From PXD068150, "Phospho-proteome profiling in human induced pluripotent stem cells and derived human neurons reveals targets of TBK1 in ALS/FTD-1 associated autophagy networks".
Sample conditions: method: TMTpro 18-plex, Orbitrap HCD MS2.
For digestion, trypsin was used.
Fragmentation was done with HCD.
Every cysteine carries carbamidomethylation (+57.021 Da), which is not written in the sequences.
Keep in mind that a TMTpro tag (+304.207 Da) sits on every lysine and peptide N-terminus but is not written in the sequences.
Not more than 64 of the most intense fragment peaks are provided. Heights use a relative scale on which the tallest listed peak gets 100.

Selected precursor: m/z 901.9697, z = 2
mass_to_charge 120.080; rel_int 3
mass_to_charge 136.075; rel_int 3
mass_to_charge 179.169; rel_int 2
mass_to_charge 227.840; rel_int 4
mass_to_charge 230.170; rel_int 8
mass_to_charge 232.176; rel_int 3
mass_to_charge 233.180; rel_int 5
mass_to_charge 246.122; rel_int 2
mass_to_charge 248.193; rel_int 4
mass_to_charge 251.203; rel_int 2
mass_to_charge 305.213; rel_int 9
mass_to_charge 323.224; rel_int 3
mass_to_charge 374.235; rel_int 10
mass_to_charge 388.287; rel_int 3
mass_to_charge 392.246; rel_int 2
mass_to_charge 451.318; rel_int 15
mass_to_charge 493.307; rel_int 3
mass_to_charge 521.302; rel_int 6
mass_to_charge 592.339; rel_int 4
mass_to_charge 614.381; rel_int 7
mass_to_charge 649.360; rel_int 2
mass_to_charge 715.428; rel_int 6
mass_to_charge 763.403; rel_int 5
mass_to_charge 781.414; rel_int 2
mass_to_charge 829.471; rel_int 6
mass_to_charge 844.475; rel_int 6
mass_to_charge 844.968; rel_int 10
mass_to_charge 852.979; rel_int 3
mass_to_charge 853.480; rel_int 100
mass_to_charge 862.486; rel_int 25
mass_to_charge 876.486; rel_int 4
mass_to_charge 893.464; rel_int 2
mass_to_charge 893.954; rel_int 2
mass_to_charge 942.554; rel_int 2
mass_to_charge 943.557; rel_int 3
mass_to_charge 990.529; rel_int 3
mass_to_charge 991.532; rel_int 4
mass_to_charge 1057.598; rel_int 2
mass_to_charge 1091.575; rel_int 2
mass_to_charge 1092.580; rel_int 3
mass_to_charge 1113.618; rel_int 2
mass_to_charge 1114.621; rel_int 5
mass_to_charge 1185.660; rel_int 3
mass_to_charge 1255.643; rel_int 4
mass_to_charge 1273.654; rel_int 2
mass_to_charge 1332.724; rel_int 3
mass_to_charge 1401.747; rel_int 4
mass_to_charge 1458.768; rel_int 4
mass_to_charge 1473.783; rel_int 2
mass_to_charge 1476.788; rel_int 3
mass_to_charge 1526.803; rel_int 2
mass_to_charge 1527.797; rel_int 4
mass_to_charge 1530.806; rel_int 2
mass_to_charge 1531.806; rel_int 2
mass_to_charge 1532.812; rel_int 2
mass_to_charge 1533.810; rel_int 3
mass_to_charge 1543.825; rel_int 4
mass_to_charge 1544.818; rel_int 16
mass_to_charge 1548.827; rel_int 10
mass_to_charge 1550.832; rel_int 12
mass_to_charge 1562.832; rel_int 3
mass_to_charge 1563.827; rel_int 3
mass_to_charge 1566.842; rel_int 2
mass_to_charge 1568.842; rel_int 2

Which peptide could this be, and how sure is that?
S(+79.97)FAGNLNTYK - very high, 99%

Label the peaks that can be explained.
imm(F) (120.080), imm(Y) (136.075), whole tag (305.213), y1 (451.318), b2-H3PO4 (521.302), b3-H3PO4 (592.339), y2 (614.381), b4-H3PO4 (649.360), y3 (715.428), b5-H3PO4 (763.403), y4 (829.471), precursor-H3PO4^2+ (852.979), b6-H3PO4 (876.486), y5 (942.554), b7-H3PO4 (990.529), b8-H3PO4 (1091.575), y7 (1113.618)

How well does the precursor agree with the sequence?
Compared with the calculated m/z (901.9703), the error amounts to -0.7 ppm.

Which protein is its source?
ATP-dependent 6-phosphofructokinase, platelet type (PFKP, Q01813), residues 386 to 395.